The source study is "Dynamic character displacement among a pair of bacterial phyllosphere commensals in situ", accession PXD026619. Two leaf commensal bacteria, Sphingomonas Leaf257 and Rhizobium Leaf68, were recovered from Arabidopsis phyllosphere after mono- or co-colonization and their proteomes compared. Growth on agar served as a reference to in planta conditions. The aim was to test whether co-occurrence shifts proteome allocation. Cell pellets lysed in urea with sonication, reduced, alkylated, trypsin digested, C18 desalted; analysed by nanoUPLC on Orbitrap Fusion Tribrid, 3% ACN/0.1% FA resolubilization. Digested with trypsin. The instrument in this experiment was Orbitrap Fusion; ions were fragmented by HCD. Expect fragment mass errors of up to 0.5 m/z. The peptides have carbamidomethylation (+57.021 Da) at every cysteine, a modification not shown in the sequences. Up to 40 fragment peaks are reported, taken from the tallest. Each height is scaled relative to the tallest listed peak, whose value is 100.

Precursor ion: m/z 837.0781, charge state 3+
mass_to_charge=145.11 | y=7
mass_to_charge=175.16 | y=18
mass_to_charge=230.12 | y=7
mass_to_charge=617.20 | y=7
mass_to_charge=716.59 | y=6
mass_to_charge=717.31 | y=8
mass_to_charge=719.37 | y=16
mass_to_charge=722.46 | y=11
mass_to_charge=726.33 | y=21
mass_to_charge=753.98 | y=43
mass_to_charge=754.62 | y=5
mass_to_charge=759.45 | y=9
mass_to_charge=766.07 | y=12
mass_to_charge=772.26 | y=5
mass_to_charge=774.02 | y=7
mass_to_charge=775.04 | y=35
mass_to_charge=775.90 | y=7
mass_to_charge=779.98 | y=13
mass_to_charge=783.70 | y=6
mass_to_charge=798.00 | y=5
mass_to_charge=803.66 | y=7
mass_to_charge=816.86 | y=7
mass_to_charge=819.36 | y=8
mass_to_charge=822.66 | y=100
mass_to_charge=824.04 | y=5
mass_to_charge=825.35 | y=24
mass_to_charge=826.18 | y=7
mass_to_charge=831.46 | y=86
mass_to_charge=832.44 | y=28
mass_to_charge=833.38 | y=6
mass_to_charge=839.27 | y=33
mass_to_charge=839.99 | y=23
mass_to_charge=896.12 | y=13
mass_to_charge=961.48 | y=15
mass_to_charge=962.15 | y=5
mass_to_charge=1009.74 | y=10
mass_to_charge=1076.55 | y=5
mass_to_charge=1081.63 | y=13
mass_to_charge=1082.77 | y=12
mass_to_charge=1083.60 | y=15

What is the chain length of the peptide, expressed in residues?
Residue count: 23.

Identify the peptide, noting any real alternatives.
TAGTGSSNRFPNSRDELPYNVAR [99%]

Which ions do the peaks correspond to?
{"a2": 145.11, "y1": 175.16, "b3": 230.12, "y12(2+) or b14(2+)": 717.31, "y6": 719.37, "b20(3+)": 722.46, "y13(2+) or b15-18(2+)": 766.07, "b15(2+)": 775.04, "y21(3+)": 779.98, "y22(3+)": 803.66, "y14(2+) or b16(2+)": 839.27, "b17(2+)": 896.12, "y8": 961.48}

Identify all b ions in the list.
b3, b15, b17 and b20.